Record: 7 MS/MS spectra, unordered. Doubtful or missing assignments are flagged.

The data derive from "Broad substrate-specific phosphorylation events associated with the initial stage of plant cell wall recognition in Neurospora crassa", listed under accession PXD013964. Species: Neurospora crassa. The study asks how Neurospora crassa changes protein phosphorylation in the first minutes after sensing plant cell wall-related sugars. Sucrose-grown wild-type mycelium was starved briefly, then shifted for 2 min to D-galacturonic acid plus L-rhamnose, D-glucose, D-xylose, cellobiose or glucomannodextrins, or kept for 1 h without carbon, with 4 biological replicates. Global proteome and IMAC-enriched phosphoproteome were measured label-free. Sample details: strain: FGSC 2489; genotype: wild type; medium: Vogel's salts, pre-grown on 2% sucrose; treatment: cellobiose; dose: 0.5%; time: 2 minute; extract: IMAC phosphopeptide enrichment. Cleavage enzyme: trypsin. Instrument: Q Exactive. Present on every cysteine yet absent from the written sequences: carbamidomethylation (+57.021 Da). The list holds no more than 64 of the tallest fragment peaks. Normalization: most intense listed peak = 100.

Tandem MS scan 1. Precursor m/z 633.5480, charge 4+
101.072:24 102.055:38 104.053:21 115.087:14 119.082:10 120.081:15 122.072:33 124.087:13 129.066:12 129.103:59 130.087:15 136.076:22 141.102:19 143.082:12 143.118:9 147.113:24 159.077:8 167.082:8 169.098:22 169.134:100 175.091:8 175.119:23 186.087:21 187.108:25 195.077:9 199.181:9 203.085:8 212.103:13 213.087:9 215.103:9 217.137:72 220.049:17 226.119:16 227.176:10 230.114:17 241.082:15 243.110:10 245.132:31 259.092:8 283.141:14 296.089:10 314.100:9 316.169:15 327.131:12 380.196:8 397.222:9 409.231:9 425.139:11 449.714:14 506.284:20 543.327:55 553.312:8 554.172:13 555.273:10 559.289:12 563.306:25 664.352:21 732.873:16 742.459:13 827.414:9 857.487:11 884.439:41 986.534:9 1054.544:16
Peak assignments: {"175.119": "y1", "409.231": "y3", "506.284": "y4", "563.306": "y5", "664.352": "y6", "827.414": "y7", "884.439": "y8", "1054.544": "y10", "732.873": "y15²⁺", "327.131": "b5²⁺", "245.132": "y4-NH3²⁺", "555.273": "b5-H3PO4", "449.714": "b9-H3PO4²⁺", "186.087": "int AGG", "226.119": "int GAP", "243.110": "int GQG", "283.141": "int PAGG", "101.072": "imm(Q)", "104.053": "imm(M)", "136.076": "imm(Y)"}
Peptide candidates: {"SRT(+79.97)PMTGQGAPAGGQGIGYTGPPHR": "weak", "S(+79.97)RTPMTGQGAPAGGQGIGYTGPPHR": "very weak"}
The site of the modification is ambiguous.
Protein match: RNP domain-containing protein (NCU02404, V5ILJ4)

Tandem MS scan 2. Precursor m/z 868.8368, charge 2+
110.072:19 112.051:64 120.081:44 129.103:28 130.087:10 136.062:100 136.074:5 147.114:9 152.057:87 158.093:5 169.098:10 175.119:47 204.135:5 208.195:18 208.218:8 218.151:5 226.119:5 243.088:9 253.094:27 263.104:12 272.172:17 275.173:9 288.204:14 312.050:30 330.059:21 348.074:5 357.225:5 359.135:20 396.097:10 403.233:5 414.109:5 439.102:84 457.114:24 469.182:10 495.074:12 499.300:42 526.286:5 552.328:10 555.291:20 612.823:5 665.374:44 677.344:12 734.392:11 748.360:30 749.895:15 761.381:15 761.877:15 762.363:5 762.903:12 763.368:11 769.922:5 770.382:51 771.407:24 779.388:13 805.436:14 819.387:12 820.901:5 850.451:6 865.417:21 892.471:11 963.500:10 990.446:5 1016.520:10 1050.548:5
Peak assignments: {"175.119": "y1", "288.204": "y2", "499.300": "y5", "263.104": "b2", "158.093": "y1-NH3", "665.374": "y7-H3PO4", "990.446": "y10-H3PO4", "120.081": "imm(F)"}
Peptide candidates: {"FDGNGSAS(+79.97)ASPS(+79.97)PGGIR": "weak", "FDGNGSASAS(+79.97)PS(+79.97)PGGIR": "weak"}
The site of the modification is ambiguous.
Protein match: G/U mismatch-specific DNA glycosylase (NCU02098, Q7SDB2)

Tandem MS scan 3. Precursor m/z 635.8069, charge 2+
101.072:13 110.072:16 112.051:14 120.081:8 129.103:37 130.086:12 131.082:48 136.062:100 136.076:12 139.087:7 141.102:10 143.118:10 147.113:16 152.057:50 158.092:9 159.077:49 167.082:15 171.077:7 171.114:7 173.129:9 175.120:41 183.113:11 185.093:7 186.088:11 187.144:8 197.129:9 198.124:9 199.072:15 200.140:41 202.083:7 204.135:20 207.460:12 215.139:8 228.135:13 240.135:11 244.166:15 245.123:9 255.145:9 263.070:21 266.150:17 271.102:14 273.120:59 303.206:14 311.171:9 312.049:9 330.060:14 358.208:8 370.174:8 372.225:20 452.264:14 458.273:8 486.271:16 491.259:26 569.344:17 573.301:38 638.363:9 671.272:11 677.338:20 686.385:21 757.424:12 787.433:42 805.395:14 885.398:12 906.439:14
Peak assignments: {"147.113": "y1", "204.135": "y2", "303.206": "y3", "671.272": "y6", "159.077": "b2", "273.120": "b3", "129.103": "y1-H2O", "130.086": "y1-NH3", "372.225": "y4-H3PO4", "486.271": "y5-H3PO4", "573.301": "y6-H3PO4", "686.385": "y7-H3PO4", "787.433": "y8-H3PO4", "131.082": "a2", "245.123": "a3"}
Peptide candidates: {"SANITISNS(+79.97)VGK": "strong"}
PTMs: phosphorylation on S9
Elemental formula: C49H88N15O22P
Protein match: non-chaperonin molecular chaperone ATPase (hsp70-2, Q7RW06)

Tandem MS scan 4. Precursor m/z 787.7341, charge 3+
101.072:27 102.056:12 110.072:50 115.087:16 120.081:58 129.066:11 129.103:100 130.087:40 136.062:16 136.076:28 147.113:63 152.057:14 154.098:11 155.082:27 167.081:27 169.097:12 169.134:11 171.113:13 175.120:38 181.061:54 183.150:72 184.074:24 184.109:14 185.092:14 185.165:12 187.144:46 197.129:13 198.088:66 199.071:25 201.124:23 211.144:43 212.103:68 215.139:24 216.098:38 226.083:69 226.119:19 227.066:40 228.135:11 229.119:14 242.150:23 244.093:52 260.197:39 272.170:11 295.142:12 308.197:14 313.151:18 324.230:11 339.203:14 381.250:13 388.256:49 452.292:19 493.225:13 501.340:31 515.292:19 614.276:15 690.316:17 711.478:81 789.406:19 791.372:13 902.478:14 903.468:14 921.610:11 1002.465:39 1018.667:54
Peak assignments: {"147.113": "y1", "260.197": "y2", "388.256": "y4", "501.340": "y5", "711.478": "y7", "921.610": "y9", "1018.667": "y10", "244.093": "b2", "129.103": "y1-H2O", "130.087": "y1-NH3", "226.083": "b2-H2O", "227.066": "b2-NH3", "101.072": "a1", "216.098": "a2", "313.151": "a3", "242.150": "int IGA", "308.197": "int PPI", "324.230": "int IPI", "381.250": "int PIIG", "102.056": "imm(E)", "120.081": "imm(F)"}
Peptide candidates: {"QDPNTTEFRSS(+79.97)PPIPIIGALK": "moderate", "QDPNTTEFRS(+79.97)SPPIPIIGALK": "very weak", "QDPNTT(+79.97)EFRSSPPIPIIGALK": "very weak"}
The site of the modification is ambiguous.
Protein match: Telomeric repeat-binding factor 2-interacting protein 1 (NCU04079, Q7RWN0)

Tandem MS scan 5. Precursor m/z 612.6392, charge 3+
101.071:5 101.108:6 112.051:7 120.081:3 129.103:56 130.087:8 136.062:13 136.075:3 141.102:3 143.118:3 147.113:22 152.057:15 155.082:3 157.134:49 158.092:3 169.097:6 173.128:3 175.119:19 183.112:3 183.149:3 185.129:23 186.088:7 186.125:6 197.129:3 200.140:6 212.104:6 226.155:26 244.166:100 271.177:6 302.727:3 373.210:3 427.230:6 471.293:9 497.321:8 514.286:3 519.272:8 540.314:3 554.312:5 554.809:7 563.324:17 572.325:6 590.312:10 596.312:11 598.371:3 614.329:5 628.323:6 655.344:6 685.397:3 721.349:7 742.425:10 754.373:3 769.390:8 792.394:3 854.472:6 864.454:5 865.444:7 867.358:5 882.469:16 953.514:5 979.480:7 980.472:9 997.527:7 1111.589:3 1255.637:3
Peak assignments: {"147.113": "y1", "244.166": "y2", "497.321": "y4", "598.371": "y5", "685.397": "y6", "742.425": "y7", "980.472": "y9", "185.129": "b2", "540.314": "b7", "129.103": "y1-H2O", "130.087": "y1-NH3", "226.155": "y2-H2O", "882.469": "y9-H3PO4", "953.514": "y10-H3PO4", "1111.589": "y12-H3PO4", "1255.637": "y14-H3PO4", "628.323": "y14-H3PO4²⁺", "157.134": "a2", "186.088": "int AGG", "101.108": "imm(K)"}
Peptide candidates: {"ALAGGLGSGTAS(+79.97)AGSTPRPK": "strong"}
PTMs: phosphorylation on S12
Elemental formula: C73H127N24O29P
Protein match: G-patch domain-containing protein (NCU06950, Q7S0X4)

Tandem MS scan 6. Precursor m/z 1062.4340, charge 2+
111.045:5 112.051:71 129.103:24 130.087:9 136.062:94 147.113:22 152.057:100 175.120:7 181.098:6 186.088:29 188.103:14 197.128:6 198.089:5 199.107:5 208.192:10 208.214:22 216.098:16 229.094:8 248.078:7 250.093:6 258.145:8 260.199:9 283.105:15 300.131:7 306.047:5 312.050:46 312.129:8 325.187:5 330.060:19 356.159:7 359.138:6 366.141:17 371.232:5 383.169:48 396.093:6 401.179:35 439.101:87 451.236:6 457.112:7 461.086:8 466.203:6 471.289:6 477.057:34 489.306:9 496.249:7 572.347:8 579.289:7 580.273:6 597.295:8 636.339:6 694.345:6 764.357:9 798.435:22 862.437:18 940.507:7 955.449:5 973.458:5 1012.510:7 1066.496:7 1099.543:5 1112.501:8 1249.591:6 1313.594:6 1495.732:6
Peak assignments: {"147.113": "y1", "260.199": "y2", "489.306": "y4", "636.339": "y5", "862.437": "y7", "186.088": "b2", "300.131": "b3", "401.179": "b4", "129.103": "y1-H2O", "130.087": "y1-NH3", "371.232": "y3-NH3", "471.289": "y4-H2O", "798.435": "y7-CH4SO", "283.105": "b3-NH3", "383.169": "b4-H2O", "496.249": "b5-H2O", "597.295": "b6-H3PO4"}
Peptide candidates: {"ANNTIT(+79.97)PSSS(+79.97)EPEM(+15.99)TQIK": "weak", "ANNTIT(+79.97)PS(+79.97)SSEPEM(+15.99)TQIK": "very weak", "ANNTIT(+79.97)PSS(+79.97)SEPEM(+15.99)TQIK": "very weak"}
The site of the modification is ambiguous.
Protein match: DUF914 domain membrane protein (NCU00542, Q7SCI3)

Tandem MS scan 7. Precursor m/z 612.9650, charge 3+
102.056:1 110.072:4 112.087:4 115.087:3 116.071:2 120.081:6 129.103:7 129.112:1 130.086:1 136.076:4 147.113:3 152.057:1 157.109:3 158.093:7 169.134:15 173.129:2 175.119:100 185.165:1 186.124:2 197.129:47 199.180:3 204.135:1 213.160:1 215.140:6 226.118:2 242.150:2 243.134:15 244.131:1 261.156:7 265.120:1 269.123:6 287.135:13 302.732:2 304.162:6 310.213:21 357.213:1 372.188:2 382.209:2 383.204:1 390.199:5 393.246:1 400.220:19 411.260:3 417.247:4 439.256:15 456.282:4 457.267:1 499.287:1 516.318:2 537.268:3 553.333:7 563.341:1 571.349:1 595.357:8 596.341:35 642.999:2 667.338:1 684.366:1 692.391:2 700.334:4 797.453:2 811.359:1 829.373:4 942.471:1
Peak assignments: {"147.113": "y1", "204.135": "y2", "261.156": "y3", "390.199": "y4", "537.268": "y5", "700.334": "y6", "829.373": "y7", "186.124": "b2", "129.103": "y1-H2O", "130.086": "y1-NH3", "244.131": "y3-NH3", "372.188": "y4-H2O", "811.359": "y7-H2O", "383.204": "b4-H2O", "684.366": "b7-H3PO4", "797.453": "b8-H3PO4", "102.056": "imm(E)", "120.081": "imm(F)", "136.076": "imm(Y)"}
Peptide candidates: {"GKSQTS(+79.97)LLIEYFEGGK": "weak", "GKS(+79.97)QTSLLIEYFEGGK": "very weak", "GKSQT(+79.97)SLLIEYFEGGK": "very weak"}
The site of the modification is ambiguous.
Protein match: Dim2-associated protein 1 (dap-1, V5IMT0)